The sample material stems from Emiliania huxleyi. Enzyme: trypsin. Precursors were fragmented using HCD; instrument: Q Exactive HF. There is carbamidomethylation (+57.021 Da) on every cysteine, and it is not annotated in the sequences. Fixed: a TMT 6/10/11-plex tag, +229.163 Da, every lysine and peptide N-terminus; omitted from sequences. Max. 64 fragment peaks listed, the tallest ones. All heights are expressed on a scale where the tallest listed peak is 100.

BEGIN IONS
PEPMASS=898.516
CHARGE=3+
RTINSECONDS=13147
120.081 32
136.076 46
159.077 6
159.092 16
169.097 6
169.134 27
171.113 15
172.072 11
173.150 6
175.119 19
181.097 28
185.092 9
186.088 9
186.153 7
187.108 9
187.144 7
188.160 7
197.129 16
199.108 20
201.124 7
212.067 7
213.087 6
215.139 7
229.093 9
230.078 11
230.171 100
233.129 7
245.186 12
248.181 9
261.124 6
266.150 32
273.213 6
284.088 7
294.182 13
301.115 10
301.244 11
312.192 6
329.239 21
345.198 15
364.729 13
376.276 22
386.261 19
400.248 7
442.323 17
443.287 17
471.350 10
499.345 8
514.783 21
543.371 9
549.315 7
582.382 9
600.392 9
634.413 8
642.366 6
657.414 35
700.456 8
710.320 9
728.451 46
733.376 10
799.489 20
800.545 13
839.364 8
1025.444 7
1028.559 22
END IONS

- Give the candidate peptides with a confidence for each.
  VLTGGAANDVVNGGYYIKPTIL, 0.99

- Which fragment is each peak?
  230.171 cleaved tag | 136.076 Imm-Y | 728.451 b6+ | 657.414 b5+ | 1028.559 b9+ | 329.239 b1+ | 799.489 b7+ | 443.287 y4+ | 442.323 b2+ | 800.545 y5+ | 294.182 internal PTI-H2O | 245.186 y2+ | 301.244 a1+ | 301.115 internal AND | 543.371 b3+ | 186.088 internal GGA | 229.093 internal NGG | 600.392 b4+ | 582.382 b4-H2O+ | 634.413 internal YIK | 700.456 a6+ | 312.192 internal PTI

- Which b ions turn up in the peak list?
  b1, b2, b3, b4, b5, b6, b7 and b9.

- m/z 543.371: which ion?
  m/z 543.371 is labelled b3+, which refers to the first 3 residues (VLT), charge 1+.

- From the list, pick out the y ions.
  y2, y4 and y5.